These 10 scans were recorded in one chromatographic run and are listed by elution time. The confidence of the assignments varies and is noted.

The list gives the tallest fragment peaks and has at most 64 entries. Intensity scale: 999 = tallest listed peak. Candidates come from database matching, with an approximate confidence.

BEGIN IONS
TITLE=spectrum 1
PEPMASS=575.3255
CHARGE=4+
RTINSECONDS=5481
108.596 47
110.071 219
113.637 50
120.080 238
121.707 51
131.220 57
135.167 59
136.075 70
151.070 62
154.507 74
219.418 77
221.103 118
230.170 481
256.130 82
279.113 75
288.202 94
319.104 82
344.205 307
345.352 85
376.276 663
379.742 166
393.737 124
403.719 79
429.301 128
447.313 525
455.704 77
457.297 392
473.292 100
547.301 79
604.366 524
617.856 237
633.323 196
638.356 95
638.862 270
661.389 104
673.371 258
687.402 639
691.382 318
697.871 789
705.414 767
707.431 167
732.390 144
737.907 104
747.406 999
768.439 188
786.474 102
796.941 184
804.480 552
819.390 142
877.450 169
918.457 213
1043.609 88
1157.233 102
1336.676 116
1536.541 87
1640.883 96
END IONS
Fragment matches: y1 +K[TMT6plex] at 376.276, y2 +A at 447.313, y4 +DE at 691.382, y6 +DA at 877.450, y7(2+) +K[TMT6plex] at 617.856, y8(2+) +C[Carbamidomethyl] at 697.871, y9(2+) +V at 747.406, y10(2+) +V at 796.941, b3 +[TMT6plex]-VGA at 457.297, b4 +F at 604.366, b5 +T at 705.414, b6 +V at 804.480, b10(2+) at 768.439, y4-18 at 673.371, b5-18 at 687.402, b6-18 at 786.474, a3 at 429.301, internal-K[TMT6plex]D at 473.292, internal-C[Carbamidomethyl]K[TMT6plex]D at 633.323, internal-VC[Carbamidomethyl]K[TMT6plex]D at 732.390, Imm-F at 120.080, whole tag at 230.170
Putative peptide: [TMT6plex]-VGAFTVVC[Carbamidomethyl]K[TMT6plex]DADEAK[TMT6plex] as its M+1 isotope [confident, 99%]
Elemental formula: C93[13C]12H172N21[15N]3O30S
Calculated monoisotopic mass: 2296.2706 Da
Species: Felis catus

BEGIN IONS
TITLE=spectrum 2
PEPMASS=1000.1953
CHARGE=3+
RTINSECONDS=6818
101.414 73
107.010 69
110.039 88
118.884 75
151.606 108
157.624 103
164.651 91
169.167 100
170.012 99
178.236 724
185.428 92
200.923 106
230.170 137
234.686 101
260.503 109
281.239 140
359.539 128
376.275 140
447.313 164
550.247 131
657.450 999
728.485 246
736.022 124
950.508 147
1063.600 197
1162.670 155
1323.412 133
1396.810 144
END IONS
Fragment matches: y1 +K[TMT6plex] at 376.275, y2 +A at 447.313, y4 +PL at 657.450, y5 +A at 728.485, b6 at 950.508, b7 +I at 1063.600, b8 +V at 1162.670, whole tag at 230.170
Putative peptide: YDNSLK[TMT6plex]IVSNASC[Carbamidomethyl]TTNC[Carbamidomethyl]LAPLAK[TMT6plex] [probable, 90%]
Elemental formula: C123[13C]8H218N32[15N]2O41S2
Calculated monoisotopic mass: 2997.5669 Da

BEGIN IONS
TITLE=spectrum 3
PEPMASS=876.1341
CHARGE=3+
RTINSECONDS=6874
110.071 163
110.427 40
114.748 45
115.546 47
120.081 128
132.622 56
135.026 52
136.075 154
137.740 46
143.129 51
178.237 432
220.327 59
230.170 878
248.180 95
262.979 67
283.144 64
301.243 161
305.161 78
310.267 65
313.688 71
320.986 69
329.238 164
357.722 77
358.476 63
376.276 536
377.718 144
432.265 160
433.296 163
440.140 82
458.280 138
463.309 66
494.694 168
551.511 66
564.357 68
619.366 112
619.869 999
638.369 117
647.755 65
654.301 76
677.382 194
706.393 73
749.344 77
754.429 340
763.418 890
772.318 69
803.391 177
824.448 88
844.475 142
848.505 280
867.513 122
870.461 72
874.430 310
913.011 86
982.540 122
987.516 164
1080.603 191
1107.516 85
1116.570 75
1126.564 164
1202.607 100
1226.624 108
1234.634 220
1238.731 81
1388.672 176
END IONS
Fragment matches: y1 +K[TMT6plex] at 376.276, y3 +FD at 638.369, y4 +W at 824.448, y6 +GK[TMT6plex] at 1238.731, y6(2+) at 619.869, y7(2+) +N[Deamidated] at 677.382, b1 +[TMT6plex]-V at 329.238, b2 +E at 458.280, b5 +NC[Carbamidomethyl]A at 803.391, b6 +A at 874.430, b7 +L at 987.516, b10 +SGA at 1202.607, b12 +AN[Deamidated] at 1388.672, a1 at 301.243, precursor-17(3+) at 870.461, Imm-F at 120.081, whole tag at 230.170
Putative peptide: [TMT6plex]-VENC[Carbamidomethyl]AALSGAAN[Deamidated]GK[TMT6plex]WFDK[TMT6plex] [probable, 90%]
Elemental formula: C108[13C]12H187N26[15N]3O34S
Calculated monoisotopic mass: 2625.3830 Da
Species: Felis catus

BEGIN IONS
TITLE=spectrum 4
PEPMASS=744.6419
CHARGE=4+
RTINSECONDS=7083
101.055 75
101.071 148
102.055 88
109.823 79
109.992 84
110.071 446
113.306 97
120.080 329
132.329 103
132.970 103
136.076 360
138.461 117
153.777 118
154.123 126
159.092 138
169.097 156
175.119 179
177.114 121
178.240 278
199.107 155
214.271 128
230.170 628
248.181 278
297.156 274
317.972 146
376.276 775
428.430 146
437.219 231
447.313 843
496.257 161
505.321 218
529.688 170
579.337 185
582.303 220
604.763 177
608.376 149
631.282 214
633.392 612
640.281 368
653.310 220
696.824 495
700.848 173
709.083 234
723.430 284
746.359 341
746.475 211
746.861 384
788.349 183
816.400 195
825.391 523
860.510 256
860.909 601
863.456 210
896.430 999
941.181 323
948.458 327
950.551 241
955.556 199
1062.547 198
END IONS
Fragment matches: y1 +K[TMT6plex] at 376.276, y2 +A at 447.313, y3 +W at 633.392, y4 +L at 746.475, b5 at 788.349, b9(2+) at 604.763, b10(2+) +A at 640.281, b11(2+) +L at 696.824, b12(2+) +V at 746.359, b14(2+) +TG at 825.391, b15(2+) +A at 860.909, b16(2+) +A at 896.430, b10-18(2+) at 631.282, internal-AP at 169.097, internal-PAQ at 297.156, Imm-Q at 101.071, Imm-E at 102.055, Imm-H at 110.071, Imm-W at 159.092, whole tag at 230.170, b12(2+) isotope at 746.861
Putative peptide: [TMT6plex]-EDC[Carbamidomethyl]PGPN[Deamidated]HAALVTGAAPAQAALWAK[TMT6plex] [probable, 95%]
Elemental formula: C126[13C]8H209N33[15N]2O39S
Calculated monoisotopic mass: 2974.5377 Da
Species: Felis catus

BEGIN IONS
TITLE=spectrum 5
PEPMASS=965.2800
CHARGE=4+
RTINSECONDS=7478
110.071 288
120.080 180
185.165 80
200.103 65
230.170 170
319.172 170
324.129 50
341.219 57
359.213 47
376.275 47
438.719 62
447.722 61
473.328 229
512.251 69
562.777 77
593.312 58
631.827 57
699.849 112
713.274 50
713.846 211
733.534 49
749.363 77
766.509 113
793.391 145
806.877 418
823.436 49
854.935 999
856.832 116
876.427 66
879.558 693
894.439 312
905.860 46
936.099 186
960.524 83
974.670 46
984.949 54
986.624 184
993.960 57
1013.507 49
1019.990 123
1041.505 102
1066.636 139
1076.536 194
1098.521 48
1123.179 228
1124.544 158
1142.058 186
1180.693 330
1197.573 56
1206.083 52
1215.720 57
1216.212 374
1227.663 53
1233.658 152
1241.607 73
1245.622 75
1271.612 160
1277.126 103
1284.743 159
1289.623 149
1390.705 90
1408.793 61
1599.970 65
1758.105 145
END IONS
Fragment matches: y1 +K[TMT6plex] at 376.275, y2 +K[TMT6plex] at 733.534, y4 +QI at 974.670, y7(2+) +AEK[TMT6plex] at 766.509, y9 +PE at 1758.105, y9(2+) at 879.558, y10(2+) +L at 936.099, y11(2+) +T at 986.624, y12(2+) +C[Carbamidomethyl] at 1066.636, y13(2+) +L at 1123.179, y14(2+) +D at 1180.693, y15(2+) +A at 1216.212, y16(2+) +H at 1284.743, y16(3+) at 856.832, y17(3+) +F at 905.860, y18(2+) +T at 1408.793, b1 +[TMT6plex]-E at 359.213, b3 +FS at 593.312, b5 +AE at 793.391, b6 +T at 894.439, b7 +F at 1041.505, b9 +TF at 1289.623, b10(2+) +H at 713.846, b11(2+) +A at 749.363, b12(2+) +D at 806.877, b15(2+) +LC[Carbamidomethyl]T at 993.960, b6-18 at 876.427, b8-18 at 1124.544, b9-18 at 1271.612, b15-18(2+) at 984.949, a7 at 1013.507, precursor-18(4+) at 960.524, internal-HAD at 324.129, Imm-H at 110.071, Imm-F at 120.080, whole tag at 230.170
Putative peptide: [TMT6plex]-EFSAETFTFHADLC[Carbamidomethyl]TLPEAEK[TMT6plex]QIK[TMT6plex]K[TMT6plex] as its M+1 isotope [confident, 99%]
Elemental formula: C164[13C]16H282N36[15N]4O50S
Calculated monoisotopic mass: 3856.0892 Da
Species: Felis catus

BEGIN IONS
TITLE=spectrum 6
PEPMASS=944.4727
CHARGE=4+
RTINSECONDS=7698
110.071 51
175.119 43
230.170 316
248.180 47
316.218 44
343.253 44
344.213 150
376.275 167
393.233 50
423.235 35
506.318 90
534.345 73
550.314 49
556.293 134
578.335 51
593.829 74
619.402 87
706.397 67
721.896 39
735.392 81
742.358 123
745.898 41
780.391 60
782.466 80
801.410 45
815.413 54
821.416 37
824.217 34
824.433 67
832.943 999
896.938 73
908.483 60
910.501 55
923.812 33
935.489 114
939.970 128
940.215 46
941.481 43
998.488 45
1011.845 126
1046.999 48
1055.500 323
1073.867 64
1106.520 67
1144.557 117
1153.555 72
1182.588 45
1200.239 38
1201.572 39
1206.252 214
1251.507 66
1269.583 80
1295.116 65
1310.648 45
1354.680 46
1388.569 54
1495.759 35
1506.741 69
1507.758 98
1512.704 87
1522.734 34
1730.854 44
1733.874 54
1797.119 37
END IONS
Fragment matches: y1 +K[TMT6plex] at 376.275, y5 at 910.501, y11(2+) at 832.943, b1 +[TMT6plex]-N at 344.213, b3 +PD at 556.293, b5 +AD at 742.358, b6(2+) +K[TMT6plex] at 550.314, b7(2+) +S at 593.829, b9(2+) +PW at 735.392, b10(2+) +C[Carbamidomethyl] at 815.413, b11(2+) +Y at 896.938, b14(2+) +TTD at 1055.500, y11-17(2+) at 824.433, y20-18(2+) at 1507.758, a1 at 316.218, precursor-17(4+) at 939.970, whole tag at 230.170, precursor-17(4+) isotope at 940.215
Putative peptide: [TMT6plex]-NPDADK[TMT6plex]SPWC[Carbamidomethyl]YTTDPSVRWEFC[Carbamidomethyl]NLK[TMT6plex] as its M+1 isotope [probable, 90%]
Elemental formula: C160[13C]12H256N39[15N]3O49S2
Calculated monoisotopic mass: 3772.8586 Da
Species: Felis catus

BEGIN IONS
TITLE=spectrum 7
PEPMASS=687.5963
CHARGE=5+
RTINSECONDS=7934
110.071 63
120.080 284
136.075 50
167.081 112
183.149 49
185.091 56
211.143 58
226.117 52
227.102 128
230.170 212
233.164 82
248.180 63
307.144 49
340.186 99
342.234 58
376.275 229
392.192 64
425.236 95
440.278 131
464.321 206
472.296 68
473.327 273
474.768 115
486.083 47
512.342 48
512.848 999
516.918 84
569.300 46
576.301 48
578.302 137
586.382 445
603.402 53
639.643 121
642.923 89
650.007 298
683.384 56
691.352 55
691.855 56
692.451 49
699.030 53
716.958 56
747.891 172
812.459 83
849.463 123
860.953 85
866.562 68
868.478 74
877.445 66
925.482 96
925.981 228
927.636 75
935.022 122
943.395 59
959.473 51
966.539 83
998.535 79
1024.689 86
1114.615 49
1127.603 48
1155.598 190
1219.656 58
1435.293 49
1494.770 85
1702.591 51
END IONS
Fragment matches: y1 +K[TMT6plex] at 376.275, y2 +P at 473.327, y4 +PK[TMT6plex] at 927.636, y4(2+) at 464.321, y5 +P at 1024.689, y5(2+) at 512.848, y5(3+) at 342.234, y6(2+) +F at 586.382, y7(2+) +I at 642.923, b7 at 959.473, b9 +PV at 1155.598, b9(2+) at 578.302, b11(2+) +PE at 691.352, b12 +I at 1494.770, b12(2+) at 747.891, b9-18(2+) at 569.300, a9 at 1127.603, internal-PS-18 at 167.081, internal-IP-28 at 183.149, internal-PS at 185.091, internal-IP at 211.143, internal-PGA at 226.117, internal-PE at 227.102, internal-PEI at 340.186, Imm-F at 120.080, whole tag at 230.170, b11(2+) isotope at 691.855
Putative peptide: TGEGPK[TMT6plex]C[Carbamidomethyl]PVPEIPGAPSVFIFPPK[TMT6plex]PK[TMT6plex] [probable, 90%]
Elemental formula: C153[13C]12H260N33[15N]3O40S
Calculated monoisotopic mass: 3432.9452 Da
Species: Felis catus

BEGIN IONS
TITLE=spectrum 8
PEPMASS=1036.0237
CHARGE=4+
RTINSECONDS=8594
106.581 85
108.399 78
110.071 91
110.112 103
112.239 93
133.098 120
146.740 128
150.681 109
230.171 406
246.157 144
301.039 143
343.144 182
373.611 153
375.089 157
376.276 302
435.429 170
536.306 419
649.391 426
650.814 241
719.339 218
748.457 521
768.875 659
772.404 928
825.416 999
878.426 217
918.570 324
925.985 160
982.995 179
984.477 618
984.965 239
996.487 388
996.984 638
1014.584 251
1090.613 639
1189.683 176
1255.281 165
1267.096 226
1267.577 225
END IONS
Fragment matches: y1 +K[TMT6plex] at 376.276, y2 +C[Carbamidomethyl] at 536.306, y3 +L at 649.391, y4 +V at 748.457, y6 +GI at 918.570, y8 +GD at 1090.613, y9 +V at 1189.683, b5 at 772.404, b7 +PD at 984.477, b9(2+) +C[Carbamidomethyl]R at 650.814, b10(2+) +H at 719.339, b11(2+) +V at 768.875, b12(2+) +I at 825.416, b15(2+) +PMN at 996.487, b20(2+) at 1267.096, internal-PMN at 343.144, Imm-H at 110.071, whole tag at 230.171, b15(2+) isotope at 996.984
Putative peptide: [TMT6plex]-ALENDPDC[Carbamidomethyl]RHVIPMNPNTNDLFSAVGDGIVLC[Carbamidomethyl]K[TMT6plex] as its M+1 isotope [probable, 90%]
Elemental formula: C172[13C]8H289N47[15N]2O56S3
Calculated monoisotopic mass: 4139.0644 Da
Species: Felis catus

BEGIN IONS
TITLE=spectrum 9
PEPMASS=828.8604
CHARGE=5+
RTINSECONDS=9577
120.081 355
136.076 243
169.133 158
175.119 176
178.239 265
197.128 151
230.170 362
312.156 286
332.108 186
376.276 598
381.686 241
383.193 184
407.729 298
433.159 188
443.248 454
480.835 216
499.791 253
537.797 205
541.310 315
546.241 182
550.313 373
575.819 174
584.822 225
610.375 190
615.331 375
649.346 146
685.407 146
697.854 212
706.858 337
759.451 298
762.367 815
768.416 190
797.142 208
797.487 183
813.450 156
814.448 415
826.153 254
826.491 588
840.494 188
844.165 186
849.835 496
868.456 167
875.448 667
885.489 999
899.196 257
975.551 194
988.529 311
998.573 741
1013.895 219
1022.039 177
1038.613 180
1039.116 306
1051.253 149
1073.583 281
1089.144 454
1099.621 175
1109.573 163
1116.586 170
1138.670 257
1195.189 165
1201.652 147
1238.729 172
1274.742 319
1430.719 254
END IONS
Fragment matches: y1 +K[TMT6plex] at 376.276, y4(2+) +NLK[TMT6plex] at 480.835, y14(2+) at 1038.613, y15(2+) +T at 1089.144, y16(2+) +V at 1138.670, y16(3+) at 759.451, y17(3+) +I at 797.142, y18(2+) +S at 1238.729, y18(3+) at 826.153, y19(3+) +A at 849.835, y24(3+) at 1051.253, b4 at 615.331, b5 +M[Oxidation] at 762.367, b6 +I at 875.448, b7 +L at 988.529, Imm-F at 120.081, whole tag at 230.170, y18(3+) isotope at 826.491, y14(2+) isotope at 1039.116
Putative peptide: [TMT6plex]-QAADM[Oxidation]ILLDDNFASIVTGVEEGRLIFDNLK[TMT6plex]K[TMT6plex] as its M+1 isotope [probable, 90%]
Elemental formula: C176[13C]12H307N42[15N]3O56S
Calculated monoisotopic mass: 4138.2593 Da

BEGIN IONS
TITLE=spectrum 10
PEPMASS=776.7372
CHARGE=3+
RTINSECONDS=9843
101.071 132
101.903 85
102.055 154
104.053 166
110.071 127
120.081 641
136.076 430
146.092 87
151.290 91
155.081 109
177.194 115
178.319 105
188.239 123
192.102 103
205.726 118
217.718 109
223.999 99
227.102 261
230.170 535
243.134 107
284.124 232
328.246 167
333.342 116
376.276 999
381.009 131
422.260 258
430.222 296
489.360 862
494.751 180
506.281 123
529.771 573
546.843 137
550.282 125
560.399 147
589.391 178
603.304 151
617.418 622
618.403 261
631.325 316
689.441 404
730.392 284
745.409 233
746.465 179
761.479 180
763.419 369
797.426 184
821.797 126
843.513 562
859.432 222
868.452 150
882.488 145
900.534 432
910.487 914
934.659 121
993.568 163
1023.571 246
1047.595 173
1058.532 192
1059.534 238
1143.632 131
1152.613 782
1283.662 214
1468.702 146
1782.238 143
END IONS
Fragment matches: y1 +K[TMT6plex] at 376.276, y2 +I at 489.360, y3 +E at 618.403, y4 +A at 689.441, b4 at 631.325, b5 +V at 730.392, b6 +E at 859.432, b8 +QA at 1058.532, Imm-Q at 101.071, Imm-E at 102.055, Imm-M at 104.053, Imm-F at 120.081, whole tag at 230.170, b8 isotope at 1059.534
Putative peptide: [TMT6plex]-N[Deamidated]ATNVEQAFMTMAAEIK[TMT6plex] [possible, 55%]; else [TMT6plex]-NATN[Deamidated]VEQAFMTMAAEIK[TMT6plex] [possible, 40%]
Species: Felis catus

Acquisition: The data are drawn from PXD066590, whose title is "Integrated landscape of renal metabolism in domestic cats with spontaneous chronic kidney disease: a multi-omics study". This sample is of Felis catus origin. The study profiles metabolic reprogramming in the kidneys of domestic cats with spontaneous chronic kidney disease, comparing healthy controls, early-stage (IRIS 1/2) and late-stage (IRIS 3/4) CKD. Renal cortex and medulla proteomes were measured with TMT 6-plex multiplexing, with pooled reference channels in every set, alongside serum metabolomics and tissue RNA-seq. Sample details: material: kidney medulla. Enzymatic digestion was performed using trypsin. Run on Orbitrap Fusion Lumos.